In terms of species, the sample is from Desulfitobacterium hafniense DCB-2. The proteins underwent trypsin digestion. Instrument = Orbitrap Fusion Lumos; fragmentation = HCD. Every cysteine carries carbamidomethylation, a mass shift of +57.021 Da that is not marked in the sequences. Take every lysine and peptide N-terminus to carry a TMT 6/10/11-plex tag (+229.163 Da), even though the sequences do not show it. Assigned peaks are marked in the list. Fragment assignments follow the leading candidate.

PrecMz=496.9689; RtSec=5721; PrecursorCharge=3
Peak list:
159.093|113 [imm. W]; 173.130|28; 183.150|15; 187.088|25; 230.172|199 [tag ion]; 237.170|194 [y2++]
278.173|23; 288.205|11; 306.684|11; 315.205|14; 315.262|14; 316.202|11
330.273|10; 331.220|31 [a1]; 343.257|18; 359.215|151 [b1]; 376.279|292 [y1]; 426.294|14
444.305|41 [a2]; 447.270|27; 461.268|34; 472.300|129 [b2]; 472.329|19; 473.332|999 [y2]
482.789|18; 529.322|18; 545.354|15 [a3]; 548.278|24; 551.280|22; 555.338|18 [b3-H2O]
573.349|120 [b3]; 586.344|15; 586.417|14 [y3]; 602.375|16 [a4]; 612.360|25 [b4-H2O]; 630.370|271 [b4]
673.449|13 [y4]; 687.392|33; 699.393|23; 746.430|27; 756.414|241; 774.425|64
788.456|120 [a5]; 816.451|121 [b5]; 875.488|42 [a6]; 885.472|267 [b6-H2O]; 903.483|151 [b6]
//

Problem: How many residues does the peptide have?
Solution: Its length is 9 residues.

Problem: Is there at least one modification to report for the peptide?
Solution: Negative.

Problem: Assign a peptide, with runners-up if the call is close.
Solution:
- EITGWSIPK, probability 99%

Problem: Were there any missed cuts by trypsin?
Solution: No missed sites.

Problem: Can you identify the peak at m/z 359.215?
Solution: mz=359.215; ion=b1; description=the first residue (E), charge 1+

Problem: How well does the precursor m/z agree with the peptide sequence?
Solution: The m/z calculates to 496.9657, so the error is +6.4 ppm.